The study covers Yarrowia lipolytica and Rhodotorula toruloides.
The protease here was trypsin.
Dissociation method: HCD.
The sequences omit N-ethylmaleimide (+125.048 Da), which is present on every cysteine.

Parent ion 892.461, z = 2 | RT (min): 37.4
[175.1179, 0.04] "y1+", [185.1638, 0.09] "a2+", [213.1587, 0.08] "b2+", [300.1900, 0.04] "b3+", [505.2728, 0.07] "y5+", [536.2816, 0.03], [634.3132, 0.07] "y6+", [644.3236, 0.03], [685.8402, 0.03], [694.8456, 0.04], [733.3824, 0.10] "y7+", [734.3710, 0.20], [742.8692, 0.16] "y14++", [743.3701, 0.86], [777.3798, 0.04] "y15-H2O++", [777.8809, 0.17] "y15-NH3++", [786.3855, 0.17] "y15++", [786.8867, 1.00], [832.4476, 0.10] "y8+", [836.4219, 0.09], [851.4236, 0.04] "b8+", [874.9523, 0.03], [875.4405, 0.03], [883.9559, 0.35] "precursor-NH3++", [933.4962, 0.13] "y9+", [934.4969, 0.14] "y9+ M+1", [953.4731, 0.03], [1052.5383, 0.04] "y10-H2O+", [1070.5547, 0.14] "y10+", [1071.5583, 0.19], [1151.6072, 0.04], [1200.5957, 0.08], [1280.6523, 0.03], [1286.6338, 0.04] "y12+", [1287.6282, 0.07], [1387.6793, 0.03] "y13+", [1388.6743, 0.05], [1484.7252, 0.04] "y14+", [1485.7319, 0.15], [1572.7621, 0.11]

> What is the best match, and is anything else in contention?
{"LVSPTSEHTVVESSGVR": "firm, 99%"}

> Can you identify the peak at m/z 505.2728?
The signal at m/z 505.2728 corresponds to y5+, namely the last 5 residues (SSGVR), charge 1+.

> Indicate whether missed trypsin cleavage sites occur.
No site was missed.

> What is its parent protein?
Coatomer subunit delta (AAT19DRAFT_10732, A0A2S9ZZL6, Rhodotorula toruloides), residues 39 to 55; number of other genes with the same peptide: 2.